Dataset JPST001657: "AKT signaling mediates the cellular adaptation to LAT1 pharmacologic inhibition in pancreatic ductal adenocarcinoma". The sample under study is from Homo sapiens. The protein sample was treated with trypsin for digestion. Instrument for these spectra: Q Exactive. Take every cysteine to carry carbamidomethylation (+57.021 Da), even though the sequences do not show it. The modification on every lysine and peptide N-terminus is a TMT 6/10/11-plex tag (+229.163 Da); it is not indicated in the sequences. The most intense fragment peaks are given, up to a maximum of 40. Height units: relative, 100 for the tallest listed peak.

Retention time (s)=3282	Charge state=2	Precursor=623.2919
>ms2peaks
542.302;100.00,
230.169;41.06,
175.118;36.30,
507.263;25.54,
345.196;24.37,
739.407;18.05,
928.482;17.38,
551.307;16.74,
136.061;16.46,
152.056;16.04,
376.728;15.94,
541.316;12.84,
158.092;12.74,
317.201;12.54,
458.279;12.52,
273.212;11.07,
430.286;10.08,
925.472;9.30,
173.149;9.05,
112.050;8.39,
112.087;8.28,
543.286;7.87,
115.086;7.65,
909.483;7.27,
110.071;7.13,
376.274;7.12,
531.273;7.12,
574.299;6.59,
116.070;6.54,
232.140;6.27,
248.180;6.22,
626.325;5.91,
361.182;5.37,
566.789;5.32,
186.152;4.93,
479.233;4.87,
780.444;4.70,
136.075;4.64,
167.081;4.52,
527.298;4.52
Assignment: DLM[Oxidation]LS[Phospho]GER
Posterior probability: 99%
Share of listed intensity explained: 35%; Backbone bonds with an ion: 4 of 7; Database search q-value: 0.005; Protein: Breast cancer type 1 susceptibility protein (BRCA1, P38398); Position in protein: 749-756; Precursor neutral mass: 1244.569 Da; Stretches of unproven order: M3-S5, G6-E7
Fragment matches: 112.087 [Imm-R-NH3] | 158.092 [y1-NH3] | 175.118 [y1] | 230.169 [intact tag] | 317.201 [a1] | 345.196 [b1] | 361.182 [y3] | 430.286 [a2] | 458.279 [b2] | 541.316 [b3-CH4SO] | 543.286 [y5-H3PO4] | 574.299 [p-H3PO4 2+]